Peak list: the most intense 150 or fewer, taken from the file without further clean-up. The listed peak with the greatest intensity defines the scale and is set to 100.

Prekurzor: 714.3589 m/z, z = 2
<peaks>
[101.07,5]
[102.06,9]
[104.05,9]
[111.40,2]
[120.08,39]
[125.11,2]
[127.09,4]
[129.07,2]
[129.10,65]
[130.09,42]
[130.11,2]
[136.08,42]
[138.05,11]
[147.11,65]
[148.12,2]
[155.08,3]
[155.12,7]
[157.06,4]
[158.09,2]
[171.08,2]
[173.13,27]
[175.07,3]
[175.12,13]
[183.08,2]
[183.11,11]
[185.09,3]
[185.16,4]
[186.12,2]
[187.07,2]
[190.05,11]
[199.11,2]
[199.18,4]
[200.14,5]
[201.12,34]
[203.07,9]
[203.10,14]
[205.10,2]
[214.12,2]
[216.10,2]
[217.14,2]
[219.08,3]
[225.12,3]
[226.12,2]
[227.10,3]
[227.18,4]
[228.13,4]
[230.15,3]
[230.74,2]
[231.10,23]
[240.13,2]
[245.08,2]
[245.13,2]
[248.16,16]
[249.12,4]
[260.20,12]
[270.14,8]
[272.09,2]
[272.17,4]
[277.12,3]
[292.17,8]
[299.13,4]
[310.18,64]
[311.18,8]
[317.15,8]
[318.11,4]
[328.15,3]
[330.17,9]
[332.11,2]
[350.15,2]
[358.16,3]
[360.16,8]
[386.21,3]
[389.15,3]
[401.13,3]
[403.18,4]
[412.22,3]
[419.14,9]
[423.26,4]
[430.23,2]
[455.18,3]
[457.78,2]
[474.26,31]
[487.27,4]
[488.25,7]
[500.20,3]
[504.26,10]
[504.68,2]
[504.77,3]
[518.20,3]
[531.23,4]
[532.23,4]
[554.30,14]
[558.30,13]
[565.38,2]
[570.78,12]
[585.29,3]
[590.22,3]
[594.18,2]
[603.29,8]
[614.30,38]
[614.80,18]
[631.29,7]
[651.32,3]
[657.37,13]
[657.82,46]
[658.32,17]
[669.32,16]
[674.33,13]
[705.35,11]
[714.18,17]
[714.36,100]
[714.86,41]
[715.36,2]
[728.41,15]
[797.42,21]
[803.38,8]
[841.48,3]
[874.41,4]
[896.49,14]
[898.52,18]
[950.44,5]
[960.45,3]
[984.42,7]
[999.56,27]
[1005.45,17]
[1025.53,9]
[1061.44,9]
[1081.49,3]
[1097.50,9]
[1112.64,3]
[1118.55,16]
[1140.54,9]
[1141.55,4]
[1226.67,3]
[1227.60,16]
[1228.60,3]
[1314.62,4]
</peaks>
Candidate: LSSDEVKDMIYK (99%)
Chemical formula: C62H102N14O22S | Monoisotopic mass: 1426.7014 Da | Backbone bonds with an ion: 11 of 11 | Precursor neutral mass: 1426.703 Da
Assignments:
147.11  y1
310.18  y2
423.26  y3
554.30  y4
669.32  y5
797.42  y6
896.49  y7
1025.53  y8
570.78  y9++
614.30  y10++
1314.62  y11
657.82  y11++
201.12  b2
403.18  b4
532.23  b5
631.29  b6
874.41  b8
1005.45  b9
1118.55  b10
129.10  y1-H2O
130.09  y1-NH3
292.17  y2-H2O
651.32  y5-H2O
504.26  y8-H2O++
183.11  b2-H2O
270.14  b3-H2O
173.13  a2
705.35  precursor-H2O++
714.36  precursor++
157.06  int(SS-H2O)
175.07  int(SS)
203.07  int(SD)
245.08  int(DE)
332.11  int(SDE)
360.16  int(DMI)
419.14  int(SSDE)
488.25  int(KDMI)
102.06  immonium E
104.05  immonium M
136.08  immonium Y
130.11  y1-H2O 13C
148.12  y1 13C
311.18  y2 13C
614.80  y10++ 13C
658.32  y11++ 13C
714.86  precursor++ 13C
715.36  precursor++ 13C2

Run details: The material is from Trichoplax sp. H2. Experimental condition: material: whole animals. The sample was digested using trypsin. Spectra were acquired by HCD fragmentation; the instrument was Q Exactive.